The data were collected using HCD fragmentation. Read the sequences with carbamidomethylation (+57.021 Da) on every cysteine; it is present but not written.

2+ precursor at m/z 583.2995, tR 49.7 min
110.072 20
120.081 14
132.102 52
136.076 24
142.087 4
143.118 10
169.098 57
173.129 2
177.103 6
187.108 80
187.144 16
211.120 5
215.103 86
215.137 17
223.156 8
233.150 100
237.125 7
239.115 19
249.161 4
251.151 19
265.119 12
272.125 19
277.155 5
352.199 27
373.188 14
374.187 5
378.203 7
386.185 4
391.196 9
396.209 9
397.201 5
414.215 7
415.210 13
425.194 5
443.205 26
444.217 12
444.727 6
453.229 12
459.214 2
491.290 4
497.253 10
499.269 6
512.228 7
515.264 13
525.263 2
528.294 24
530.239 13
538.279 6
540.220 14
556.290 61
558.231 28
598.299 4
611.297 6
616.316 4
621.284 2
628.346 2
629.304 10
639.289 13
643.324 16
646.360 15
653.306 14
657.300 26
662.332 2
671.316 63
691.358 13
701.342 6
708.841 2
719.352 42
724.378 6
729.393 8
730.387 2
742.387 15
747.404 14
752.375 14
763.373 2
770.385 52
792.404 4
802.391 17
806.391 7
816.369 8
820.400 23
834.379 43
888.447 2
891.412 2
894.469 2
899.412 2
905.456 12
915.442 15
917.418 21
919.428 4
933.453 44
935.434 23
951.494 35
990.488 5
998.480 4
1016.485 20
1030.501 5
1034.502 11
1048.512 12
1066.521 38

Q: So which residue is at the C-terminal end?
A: L/I (leucine or isoleucine).

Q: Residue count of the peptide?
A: Number of residues: 10.

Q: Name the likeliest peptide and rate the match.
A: VDGFTHLYTL
ID confidence: high
Runners-up: none

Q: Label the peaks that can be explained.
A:
- 233.150: y2
- 215.103: b2
- 187.108: a2
- 132.102: y1
- 770.385: b7
- 933.453: b8
- 1066.521: y9
- 951.494: y8
- 352.199: internal-THL
- 443.205: internal-GFTH
- 657.300: b6
- 136.076: immonium Y
- 110.072: immonium H
- 1016.485: b9-H2O
- 272.125: b3
- 251.151: internal-HL
- 239.115: internal-TH
- 215.137: y2-H2O
- 742.387: a7
- 915.442: b8-H2O
- 646.360: y5
- 747.404: y6
- 120.081: immonium F
- 752.375: b7-H2O
- 515.264: internal-THLY
- 639.289: b6-H2O
- 1048.512: y9-H2O
- 265.119: internal-YT
- 905.456: a8
- 1034.502: b9
- 629.304: a6
- 396.209: y3
- 729.393: y6-H2O
- 223.156: internal-HL-CO
- 414.215: internal-HLY
- 237.125: internal-YT-CO
- 378.203: y3-H2O
- 499.269: internal-FTHL
- 277.155: internal-LY
- 211.120: internal-TH-CO
- 249.161: internal-LY-CO
- 386.185: internal-FTH
- 491.290: y4-H2O
- 894.469: y7
- 628.346: y5-H2O